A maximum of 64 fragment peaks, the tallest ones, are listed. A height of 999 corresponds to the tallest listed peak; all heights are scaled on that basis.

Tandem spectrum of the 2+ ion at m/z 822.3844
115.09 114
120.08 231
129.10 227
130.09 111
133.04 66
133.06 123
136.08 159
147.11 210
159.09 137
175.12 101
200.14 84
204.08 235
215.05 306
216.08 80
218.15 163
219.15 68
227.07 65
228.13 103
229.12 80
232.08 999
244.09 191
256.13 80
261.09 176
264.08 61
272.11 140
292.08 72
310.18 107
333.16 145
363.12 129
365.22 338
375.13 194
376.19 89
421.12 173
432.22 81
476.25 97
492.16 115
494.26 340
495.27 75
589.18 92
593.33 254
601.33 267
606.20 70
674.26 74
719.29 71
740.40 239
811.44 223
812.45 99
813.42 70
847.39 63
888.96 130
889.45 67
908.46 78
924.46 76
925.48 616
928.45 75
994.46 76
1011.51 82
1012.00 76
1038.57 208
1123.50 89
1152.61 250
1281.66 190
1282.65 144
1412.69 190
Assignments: 147.11 -> y1 +K, 218.15 -> y2 +A, 365.22 -> y3 +F, 494.26 -> y4 +E, 593.33 -> y5 +V, 740.40 -> y6 +F, 811.44 -> y7 +A, 925.48 -> y8 +N, 1038.57 -> y9 +I, 1152.61 -> y10 +N, 1412.69 -> y12 +ME, 232.08 -> b2 +AC(+57.02), 363.12 -> b3 +M, 492.16 -> b4 +E, 606.20 -> b5 +N, 719.29 -> b6 +I, 129.10 -> y1-H2O, 130.09 -> y1-NH3, 200.14 -> y2-H2O, 476.25 -> y4-H2O, 908.46 -> y8-NH3, 589.18 -> b5-NH3, 204.08 -> a2, 228.13 -> internal-NI, 229.12 -> internal-VE, 244.09 -> internal-EN, 261.09 -> internal-ME, 264.08 -> internal-C(+57.02)M-CO, 292.08 -> internal-C(+57.02)M, 333.16 -> internal-NAF, 375.13 -> internal-MEN, 376.19 -> internal-FVE, 421.12 -> internal-C(+57.02)ME, 432.22 -> internal-NAFV, 120.08 -> Imm-F, 133.04 -> Imm-C(cam)
Best match: AC(+57.02)MENINAFVEFAK
Estimated confidence: high
Mods: carbamidomethylation on C2
Molecular formula: C72H110N18O22S2
Monoisotopic mass: 1642.7483 Da
Error: +3.6 ppm
Cleavages seen: 12 of 13
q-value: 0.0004
Specificity: one end was not made by the enzyme

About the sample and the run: Digestion of the proteins employed trypsin. Precursor fragmentation: HCD.